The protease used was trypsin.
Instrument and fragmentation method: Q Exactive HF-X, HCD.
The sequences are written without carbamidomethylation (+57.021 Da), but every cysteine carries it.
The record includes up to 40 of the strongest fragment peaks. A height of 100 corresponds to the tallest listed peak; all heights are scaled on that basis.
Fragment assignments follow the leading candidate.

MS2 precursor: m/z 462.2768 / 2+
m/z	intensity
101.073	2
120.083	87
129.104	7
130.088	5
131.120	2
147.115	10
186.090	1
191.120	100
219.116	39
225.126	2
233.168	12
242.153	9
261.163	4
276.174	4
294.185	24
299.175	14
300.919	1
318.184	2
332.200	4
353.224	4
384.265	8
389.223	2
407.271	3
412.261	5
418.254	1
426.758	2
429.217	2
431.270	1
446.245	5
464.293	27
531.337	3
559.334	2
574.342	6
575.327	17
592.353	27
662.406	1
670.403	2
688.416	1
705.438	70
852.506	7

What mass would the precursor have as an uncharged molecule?
922.539 Da; that is (m/z − 1.00728) times 2.

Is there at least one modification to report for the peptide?
No, none to report.

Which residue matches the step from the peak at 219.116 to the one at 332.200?
That is a gap of 113.084, so it matches leucine or isoleucine (L/I) (residue mass 113.084).

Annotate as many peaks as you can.
m/z 101.073: immonium Q
m/z 120.083: immonium F
m/z 129.104: y1-H2O
m/z 130.088: y1-NH3
m/z 147.115: y1
m/z 186.090: int QG
m/z 191.120: a2
m/z 219.116: b2
m/z 233.168: int FL-CO
m/z 242.153: int LQ
m/z 261.163: int FL
m/z 276.174: y2-H2O
m/z 294.185: y2
m/z 299.175: int LQG
m/z 318.184: int GIF
m/z 332.200: b3
m/z 353.224: y6++
m/z 389.223: int FLQ
m/z 407.271: y3
m/z 412.261: int LQGI
m/z 426.758: y7++
m/z 446.245: int FLQG
m/z 464.293: y4
m/z 575.327: y5-NH3
m/z 592.353: y5
m/z 688.416: y6-NH3
m/z 705.438: y6
m/z 852.506: y7

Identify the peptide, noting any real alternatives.
AFLQGIFK
Estimated confidence: 0.99

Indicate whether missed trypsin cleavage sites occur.
There are none.

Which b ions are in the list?
b2 and b3.

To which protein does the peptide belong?
UDP-glucose 4-epimerase (galE, A0A5F0N5P3, Carnobacterium divergens), residues 56 to 63.